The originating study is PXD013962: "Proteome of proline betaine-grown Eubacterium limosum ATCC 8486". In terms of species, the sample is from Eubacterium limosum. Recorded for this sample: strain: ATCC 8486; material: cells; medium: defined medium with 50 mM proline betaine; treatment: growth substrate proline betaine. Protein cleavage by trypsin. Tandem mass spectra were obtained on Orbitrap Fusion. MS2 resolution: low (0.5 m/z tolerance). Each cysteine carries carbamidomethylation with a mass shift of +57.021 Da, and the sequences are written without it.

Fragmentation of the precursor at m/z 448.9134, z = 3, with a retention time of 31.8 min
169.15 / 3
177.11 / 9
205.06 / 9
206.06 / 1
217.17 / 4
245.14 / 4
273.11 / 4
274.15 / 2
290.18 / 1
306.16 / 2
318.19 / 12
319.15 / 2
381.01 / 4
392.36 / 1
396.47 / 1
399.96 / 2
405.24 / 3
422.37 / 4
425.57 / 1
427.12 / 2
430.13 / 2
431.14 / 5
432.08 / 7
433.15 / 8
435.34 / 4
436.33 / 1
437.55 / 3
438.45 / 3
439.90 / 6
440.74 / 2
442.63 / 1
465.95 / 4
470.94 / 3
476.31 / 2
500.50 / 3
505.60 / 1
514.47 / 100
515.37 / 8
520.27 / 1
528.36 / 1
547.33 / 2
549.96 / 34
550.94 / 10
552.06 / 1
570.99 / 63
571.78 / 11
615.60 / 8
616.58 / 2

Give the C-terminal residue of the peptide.
Arginine [R].

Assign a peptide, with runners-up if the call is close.
- GFIPHVFAAVMR [firm, 99%]

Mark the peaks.
177.11 → a2
205.06 → b2
318.19 → b3
399.96 → b7^2
405.24 → y3
435.34 → b8^2
465.95 → y8^2
470.94 → b9^2
476.31 → y4
514.47 → y9^2
547.33 → y5
570.99 → y10^2

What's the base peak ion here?
That peak, m/z 514.47, is y9^2: the last 9 residues (PHVFAAVMR), charge 2+.

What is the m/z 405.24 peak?
The peak at m/z 405.24 is the ion y3, which here means the last 3 residues (VMR), charge 1+.

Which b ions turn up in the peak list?
b2, b3, b7, b8 and b9.